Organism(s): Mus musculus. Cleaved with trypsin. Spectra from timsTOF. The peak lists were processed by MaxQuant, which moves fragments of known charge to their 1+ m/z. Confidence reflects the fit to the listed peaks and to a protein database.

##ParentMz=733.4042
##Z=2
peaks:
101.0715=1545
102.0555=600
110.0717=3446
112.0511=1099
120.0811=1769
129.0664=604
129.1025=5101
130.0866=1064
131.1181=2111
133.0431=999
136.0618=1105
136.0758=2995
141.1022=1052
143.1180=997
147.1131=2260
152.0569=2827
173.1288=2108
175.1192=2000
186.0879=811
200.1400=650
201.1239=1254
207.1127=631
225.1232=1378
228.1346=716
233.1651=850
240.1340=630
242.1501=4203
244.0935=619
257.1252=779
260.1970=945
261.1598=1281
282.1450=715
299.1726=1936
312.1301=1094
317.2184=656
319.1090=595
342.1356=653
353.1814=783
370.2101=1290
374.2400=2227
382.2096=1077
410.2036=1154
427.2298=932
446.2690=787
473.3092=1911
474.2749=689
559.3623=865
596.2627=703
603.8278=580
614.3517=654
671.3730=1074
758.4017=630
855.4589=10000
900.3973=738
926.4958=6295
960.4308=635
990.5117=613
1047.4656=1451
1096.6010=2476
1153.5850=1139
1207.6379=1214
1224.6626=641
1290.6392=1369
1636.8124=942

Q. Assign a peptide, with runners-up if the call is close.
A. LQQGIAPSGPAGELK
Reliability: almost certain, 99%

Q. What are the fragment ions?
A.
855.4589: y9
926.4958: y10
129.1025: y1-H2O
242.1501: b2
1096.6010: y12
147.1131: y1
299.1726: int(QGI)
101.0715: Imm-Q
225.1232: b2-NH3
370.2101: b3
1207.6379: y13-NH3
410.2036: b4-NH3
671.3730: y7
130.0866: y1-NH3
260.1970: y2
427.2298: b4
353.1814: b3-NH3
614.3517: y6
1224.6626: y13
758.4017: y8
102.0555: Imm-E
603.8278: y13-H2O²⁺

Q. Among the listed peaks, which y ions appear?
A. y1, y2, y6, y7, y8, y9, y10, y12 and y13.

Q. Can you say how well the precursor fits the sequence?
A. The calculated m/z equals 733.4041; accordingly, the error equals +0.1 ppm.